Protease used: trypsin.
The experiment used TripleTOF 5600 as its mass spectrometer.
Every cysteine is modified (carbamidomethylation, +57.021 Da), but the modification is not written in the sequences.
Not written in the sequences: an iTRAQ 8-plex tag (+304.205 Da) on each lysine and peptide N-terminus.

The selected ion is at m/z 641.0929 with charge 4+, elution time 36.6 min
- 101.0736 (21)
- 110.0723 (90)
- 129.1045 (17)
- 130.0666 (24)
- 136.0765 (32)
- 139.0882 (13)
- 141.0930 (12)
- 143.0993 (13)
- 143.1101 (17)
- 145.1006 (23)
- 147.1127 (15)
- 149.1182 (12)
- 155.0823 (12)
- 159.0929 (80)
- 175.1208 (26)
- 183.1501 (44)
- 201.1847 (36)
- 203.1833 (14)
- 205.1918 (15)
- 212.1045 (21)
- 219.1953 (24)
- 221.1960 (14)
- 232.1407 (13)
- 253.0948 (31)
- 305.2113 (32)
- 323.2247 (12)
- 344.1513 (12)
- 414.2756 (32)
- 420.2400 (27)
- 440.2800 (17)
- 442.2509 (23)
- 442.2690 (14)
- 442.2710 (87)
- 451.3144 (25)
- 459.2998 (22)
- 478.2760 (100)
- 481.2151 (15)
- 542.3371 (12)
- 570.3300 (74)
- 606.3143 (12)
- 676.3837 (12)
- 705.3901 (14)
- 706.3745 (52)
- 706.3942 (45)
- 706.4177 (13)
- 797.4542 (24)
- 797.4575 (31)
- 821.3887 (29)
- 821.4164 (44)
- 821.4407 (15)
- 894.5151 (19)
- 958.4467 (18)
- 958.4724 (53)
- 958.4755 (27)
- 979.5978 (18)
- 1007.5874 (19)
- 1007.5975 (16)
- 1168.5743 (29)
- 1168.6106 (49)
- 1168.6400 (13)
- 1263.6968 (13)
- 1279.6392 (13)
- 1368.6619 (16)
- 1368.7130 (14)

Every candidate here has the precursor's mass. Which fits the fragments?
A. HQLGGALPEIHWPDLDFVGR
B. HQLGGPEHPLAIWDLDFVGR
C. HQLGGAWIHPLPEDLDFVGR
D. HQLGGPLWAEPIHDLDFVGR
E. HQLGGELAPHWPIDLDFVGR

D
Matched ions (b and y): 8 for A, 9 for B, 8 for C, 12 for D and 8 for E.

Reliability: near certain, 99%
Fragment assignments: 478.2760 (y4); 110.0723 (Imm-H); 442.2710 (b1); 159.0929 (Imm-W); 570.3300 (b2); 1168.6106 (y10); 706.3942 (y6); 821.4164 (y7); 414.2756 (a1); 305.2113 (tag ion); 797.4575 (b5); 253.0948 (HD internal); 958.4755 (y8); 175.1208 (y1); 212.1045 (GGP internal); 894.5151 (b6); 979.5978 (a7); 1007.5975 (b7); 232.1407 (y2); 1279.6392 (y11-H2O); 155.0823 (GP internal); 542.3371 (a2)